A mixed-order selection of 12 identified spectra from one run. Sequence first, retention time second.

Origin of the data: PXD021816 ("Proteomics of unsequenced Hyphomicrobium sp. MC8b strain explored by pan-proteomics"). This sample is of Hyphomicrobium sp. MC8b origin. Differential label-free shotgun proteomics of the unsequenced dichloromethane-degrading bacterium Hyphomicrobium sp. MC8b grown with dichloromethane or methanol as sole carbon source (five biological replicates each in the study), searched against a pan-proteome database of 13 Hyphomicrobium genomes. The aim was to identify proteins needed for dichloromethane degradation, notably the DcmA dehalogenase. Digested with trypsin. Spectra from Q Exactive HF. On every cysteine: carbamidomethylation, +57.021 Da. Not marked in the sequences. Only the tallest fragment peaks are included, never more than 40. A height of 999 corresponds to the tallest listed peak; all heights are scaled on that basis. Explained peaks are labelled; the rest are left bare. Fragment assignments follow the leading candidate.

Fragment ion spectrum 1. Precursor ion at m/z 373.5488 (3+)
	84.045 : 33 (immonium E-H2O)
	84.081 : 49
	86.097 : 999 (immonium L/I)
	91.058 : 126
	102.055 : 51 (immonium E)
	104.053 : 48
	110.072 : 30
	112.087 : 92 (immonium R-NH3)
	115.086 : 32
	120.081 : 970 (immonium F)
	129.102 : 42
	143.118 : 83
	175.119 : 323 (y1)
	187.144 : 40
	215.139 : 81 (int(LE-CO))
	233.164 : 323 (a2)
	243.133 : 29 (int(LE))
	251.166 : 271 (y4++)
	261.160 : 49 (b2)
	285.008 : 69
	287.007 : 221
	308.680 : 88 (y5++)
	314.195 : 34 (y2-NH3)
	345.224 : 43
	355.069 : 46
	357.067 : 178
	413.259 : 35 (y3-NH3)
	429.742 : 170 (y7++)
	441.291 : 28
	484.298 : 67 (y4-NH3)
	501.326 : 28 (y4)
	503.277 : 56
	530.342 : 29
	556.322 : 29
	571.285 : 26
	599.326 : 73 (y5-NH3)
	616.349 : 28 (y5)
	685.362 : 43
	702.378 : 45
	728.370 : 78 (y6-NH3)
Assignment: LFLEDAVRR
How sure: 99%
RT: 46.5 min

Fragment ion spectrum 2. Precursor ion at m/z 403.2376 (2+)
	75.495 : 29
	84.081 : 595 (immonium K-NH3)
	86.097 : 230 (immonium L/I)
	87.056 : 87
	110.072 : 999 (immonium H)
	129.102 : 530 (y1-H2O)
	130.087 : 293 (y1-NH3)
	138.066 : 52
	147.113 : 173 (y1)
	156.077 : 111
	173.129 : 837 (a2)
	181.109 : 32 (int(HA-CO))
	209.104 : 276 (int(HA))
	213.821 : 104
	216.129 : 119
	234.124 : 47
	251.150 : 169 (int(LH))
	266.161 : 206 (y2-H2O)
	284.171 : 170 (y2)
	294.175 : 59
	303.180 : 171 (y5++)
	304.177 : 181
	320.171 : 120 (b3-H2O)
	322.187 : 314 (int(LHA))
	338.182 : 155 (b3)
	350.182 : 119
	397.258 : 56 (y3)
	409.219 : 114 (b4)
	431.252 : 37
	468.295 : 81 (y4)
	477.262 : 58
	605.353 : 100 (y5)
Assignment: SLHALHK
How sure: 99%
RT: 6.3 min

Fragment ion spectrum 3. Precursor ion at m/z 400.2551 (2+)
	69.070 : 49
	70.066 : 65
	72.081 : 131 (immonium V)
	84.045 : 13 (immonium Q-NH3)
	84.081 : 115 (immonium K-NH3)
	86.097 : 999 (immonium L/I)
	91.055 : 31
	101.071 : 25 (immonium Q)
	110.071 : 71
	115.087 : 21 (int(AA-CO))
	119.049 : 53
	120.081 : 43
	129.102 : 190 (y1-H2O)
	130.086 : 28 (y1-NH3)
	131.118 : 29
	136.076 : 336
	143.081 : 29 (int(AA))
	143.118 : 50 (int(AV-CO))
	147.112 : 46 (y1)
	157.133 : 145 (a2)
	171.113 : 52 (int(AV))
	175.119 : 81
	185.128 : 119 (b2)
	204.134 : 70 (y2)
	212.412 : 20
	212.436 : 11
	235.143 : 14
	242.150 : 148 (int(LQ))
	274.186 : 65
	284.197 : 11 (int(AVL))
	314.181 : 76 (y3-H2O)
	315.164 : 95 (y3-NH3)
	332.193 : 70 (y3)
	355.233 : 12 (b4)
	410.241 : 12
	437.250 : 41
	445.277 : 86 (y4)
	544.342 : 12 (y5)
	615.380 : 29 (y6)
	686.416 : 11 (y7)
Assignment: IAAVLQGK
How sure: 99%
RT: 26.9 min

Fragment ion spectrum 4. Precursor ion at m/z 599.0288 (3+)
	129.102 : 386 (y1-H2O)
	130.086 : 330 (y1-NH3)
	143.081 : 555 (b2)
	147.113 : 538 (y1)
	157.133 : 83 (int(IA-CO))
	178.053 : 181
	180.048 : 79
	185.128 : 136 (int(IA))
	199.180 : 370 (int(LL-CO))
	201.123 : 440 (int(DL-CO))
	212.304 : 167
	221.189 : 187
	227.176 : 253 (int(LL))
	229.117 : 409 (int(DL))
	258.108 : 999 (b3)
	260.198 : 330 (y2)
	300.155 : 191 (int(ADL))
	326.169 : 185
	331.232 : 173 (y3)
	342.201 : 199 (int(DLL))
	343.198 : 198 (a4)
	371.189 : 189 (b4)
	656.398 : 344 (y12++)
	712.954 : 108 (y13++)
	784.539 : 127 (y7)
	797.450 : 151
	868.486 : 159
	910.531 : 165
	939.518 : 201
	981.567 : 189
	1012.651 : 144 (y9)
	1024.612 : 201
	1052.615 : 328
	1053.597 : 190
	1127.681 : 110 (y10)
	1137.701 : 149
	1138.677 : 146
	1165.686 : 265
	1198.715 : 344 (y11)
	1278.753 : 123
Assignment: AADLLIADLDRLLAALK
How sure: 99%
RT: 89.6 min

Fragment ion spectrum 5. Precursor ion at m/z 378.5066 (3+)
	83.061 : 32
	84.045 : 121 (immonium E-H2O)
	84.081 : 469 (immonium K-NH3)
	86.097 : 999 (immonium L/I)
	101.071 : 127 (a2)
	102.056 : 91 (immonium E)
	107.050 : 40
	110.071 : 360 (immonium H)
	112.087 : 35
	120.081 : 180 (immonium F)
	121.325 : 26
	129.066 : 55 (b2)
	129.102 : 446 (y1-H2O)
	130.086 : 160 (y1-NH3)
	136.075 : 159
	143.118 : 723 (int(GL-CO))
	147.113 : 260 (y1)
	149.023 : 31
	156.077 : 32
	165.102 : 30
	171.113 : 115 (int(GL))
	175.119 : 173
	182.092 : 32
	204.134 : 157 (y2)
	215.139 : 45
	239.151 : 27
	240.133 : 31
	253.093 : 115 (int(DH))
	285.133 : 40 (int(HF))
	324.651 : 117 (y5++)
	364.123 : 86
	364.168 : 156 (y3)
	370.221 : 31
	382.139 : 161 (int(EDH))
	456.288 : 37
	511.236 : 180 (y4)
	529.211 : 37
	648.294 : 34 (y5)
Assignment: AGLEDHFCGK
How sure: 99%
RT: 26.0 min

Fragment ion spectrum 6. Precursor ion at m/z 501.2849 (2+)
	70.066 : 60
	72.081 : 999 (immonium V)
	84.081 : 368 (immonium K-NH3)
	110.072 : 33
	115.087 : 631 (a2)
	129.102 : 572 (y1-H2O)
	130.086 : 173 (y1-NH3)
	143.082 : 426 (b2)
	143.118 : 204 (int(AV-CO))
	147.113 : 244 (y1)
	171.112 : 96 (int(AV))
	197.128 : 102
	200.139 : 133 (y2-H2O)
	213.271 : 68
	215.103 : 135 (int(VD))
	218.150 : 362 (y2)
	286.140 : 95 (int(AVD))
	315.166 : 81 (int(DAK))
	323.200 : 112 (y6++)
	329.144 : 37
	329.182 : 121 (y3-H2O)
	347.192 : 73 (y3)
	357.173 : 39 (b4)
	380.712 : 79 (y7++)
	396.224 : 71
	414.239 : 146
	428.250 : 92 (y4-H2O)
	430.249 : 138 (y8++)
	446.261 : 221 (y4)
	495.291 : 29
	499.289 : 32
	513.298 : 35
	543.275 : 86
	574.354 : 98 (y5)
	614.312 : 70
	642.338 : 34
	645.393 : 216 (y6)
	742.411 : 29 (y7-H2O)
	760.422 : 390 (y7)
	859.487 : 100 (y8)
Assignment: AAVDAKVEAK
How sure: 99%
RT: 10.1 min

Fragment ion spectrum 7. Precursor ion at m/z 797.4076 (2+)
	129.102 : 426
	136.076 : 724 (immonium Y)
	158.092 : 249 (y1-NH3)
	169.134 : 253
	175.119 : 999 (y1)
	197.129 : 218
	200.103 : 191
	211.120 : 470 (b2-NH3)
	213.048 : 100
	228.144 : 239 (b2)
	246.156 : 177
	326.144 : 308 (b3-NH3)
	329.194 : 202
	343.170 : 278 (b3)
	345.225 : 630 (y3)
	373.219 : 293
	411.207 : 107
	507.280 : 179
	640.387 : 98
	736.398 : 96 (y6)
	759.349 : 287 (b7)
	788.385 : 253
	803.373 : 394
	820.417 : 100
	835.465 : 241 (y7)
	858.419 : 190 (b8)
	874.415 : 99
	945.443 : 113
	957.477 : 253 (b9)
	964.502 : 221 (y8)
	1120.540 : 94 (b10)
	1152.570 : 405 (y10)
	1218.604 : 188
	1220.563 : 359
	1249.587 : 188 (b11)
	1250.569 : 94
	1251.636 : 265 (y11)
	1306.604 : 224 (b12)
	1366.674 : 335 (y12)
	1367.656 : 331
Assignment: ARDVGMEVVYEGIR
How sure: 99%
RT: 53.2 min

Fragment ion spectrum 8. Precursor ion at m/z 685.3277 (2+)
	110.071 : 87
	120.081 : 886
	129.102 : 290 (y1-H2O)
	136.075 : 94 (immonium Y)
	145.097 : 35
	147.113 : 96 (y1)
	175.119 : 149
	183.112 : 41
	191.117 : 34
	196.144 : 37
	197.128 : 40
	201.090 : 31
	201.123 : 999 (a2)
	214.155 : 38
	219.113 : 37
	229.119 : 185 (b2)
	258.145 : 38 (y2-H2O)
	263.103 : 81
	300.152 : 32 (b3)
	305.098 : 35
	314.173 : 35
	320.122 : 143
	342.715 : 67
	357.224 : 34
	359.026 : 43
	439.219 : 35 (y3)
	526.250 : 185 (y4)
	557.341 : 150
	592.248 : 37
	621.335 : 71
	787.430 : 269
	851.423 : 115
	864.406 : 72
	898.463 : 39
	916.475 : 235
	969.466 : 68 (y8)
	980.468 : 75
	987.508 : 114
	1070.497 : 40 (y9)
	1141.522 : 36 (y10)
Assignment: DIATDNTISYEK
How sure: 99%
RT: 41.0 min

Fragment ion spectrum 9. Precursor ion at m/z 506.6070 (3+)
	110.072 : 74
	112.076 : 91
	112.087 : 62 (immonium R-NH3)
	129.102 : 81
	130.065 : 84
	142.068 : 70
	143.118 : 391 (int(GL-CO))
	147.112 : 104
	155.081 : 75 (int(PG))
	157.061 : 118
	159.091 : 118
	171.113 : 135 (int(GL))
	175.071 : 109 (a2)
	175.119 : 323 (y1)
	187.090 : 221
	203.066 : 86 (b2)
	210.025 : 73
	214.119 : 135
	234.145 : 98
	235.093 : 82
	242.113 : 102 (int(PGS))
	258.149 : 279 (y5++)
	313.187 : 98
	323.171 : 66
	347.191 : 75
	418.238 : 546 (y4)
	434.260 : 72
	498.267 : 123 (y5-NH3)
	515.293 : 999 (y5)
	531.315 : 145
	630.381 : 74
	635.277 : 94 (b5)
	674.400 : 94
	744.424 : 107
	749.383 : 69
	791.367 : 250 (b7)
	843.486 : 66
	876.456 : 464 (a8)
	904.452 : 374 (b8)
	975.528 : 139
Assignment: SDEFRVGLVPGSVR
How sure: 99%
RT: 53.5 min

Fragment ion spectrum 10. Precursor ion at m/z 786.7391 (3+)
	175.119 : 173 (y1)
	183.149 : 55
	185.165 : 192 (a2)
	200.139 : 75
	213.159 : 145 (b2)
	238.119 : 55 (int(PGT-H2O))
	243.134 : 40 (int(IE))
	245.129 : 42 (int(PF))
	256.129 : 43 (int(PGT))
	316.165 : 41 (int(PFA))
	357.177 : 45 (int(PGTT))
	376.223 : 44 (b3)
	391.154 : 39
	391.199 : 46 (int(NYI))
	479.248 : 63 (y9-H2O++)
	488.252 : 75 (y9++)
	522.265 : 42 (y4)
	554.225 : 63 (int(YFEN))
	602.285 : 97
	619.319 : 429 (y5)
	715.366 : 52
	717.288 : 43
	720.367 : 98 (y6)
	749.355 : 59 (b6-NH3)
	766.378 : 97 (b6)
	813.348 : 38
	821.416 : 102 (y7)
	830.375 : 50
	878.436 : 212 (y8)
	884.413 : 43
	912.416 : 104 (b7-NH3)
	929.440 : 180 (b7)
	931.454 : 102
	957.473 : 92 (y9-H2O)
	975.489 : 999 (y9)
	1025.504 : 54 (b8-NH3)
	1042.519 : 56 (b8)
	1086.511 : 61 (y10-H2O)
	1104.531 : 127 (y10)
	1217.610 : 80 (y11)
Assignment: VLYFENYIVIEPGTTPFAER
How sure: 99%
RT: 84.7 min

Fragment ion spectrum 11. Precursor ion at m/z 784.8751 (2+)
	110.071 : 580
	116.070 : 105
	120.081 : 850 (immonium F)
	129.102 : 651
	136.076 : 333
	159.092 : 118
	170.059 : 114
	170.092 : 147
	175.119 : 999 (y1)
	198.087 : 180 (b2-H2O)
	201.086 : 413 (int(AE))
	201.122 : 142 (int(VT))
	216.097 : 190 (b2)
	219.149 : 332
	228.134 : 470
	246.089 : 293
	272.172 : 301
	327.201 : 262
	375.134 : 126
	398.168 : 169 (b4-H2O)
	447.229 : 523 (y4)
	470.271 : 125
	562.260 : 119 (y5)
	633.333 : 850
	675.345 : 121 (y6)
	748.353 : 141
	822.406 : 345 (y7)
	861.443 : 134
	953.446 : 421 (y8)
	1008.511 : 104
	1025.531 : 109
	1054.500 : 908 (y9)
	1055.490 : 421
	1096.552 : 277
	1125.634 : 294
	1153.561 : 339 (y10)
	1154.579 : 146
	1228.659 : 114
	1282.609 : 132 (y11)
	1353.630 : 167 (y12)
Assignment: QSAEVTMFLDNSAR
How sure: 99%
RT: 64.2 min

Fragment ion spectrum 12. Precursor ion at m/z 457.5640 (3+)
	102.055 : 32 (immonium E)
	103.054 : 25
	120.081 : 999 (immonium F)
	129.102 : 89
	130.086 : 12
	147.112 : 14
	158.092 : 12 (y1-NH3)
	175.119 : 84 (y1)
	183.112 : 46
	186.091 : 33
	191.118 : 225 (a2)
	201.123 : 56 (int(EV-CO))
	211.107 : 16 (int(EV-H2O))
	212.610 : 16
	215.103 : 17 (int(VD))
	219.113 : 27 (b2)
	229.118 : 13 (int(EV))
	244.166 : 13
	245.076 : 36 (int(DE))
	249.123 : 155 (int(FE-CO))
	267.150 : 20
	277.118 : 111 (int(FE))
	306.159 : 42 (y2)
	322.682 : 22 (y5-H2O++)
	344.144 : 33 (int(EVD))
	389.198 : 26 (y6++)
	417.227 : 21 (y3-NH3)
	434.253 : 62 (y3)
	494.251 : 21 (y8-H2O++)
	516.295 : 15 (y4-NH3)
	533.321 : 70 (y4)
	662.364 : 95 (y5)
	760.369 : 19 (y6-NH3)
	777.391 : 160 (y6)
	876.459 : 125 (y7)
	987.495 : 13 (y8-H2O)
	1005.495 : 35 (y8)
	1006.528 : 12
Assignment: AFFEVDEVKMR
How sure: 99%
RT: 57.9 min